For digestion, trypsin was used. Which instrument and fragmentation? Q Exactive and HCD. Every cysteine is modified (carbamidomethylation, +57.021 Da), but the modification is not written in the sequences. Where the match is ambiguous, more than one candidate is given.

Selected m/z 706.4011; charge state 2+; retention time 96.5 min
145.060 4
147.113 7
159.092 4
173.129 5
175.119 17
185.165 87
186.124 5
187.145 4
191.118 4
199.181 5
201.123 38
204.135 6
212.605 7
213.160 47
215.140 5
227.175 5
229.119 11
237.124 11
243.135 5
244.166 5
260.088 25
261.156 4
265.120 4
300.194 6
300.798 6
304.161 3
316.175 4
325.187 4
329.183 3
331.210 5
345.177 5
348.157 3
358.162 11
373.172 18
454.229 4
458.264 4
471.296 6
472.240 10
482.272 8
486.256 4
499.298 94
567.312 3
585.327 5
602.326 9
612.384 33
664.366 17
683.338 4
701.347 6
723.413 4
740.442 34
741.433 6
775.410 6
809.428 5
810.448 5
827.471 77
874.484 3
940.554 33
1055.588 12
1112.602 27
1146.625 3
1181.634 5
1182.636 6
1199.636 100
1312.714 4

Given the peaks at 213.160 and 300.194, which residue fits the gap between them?
Gap: 87.034 | Match: serine (S) | Residue mass: 87.032

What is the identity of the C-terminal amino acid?
R = arginine.

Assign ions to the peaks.
int SG 145.06 | int LS-CO 173.13 | y1 175.12 | a2 185.17 | int LS 201.12 | b2 213.16 | int DL 229.12 | int SGD 260.09 | b3 300.19 | int PAGV 325.19 | int LSQ 329.18 | y3 331.21 | int LSGD 373.17 | b5-H2O 454.23 | b5 472.24 | y5-NH3 482.27 | y5 499.30 | b6-H2O 567.31 | b6 585.33 | y6 612.38 | y7-NH3 723.41 | y7 740.44 | y8-NH3 810.45 | y8 827.47 | y9 940.55 | y10 1055.59 | y11 1112.60 | y12-H2O 1181.63 | y12-H2O iso1 1182.64 | y12 1199.64 | y13 1312.71

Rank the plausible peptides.
VLSGDLSQLPAGVR
Confidence: 99%

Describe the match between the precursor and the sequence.
The computed m/z is 706.3988; the error is therefore +3.2 ppm.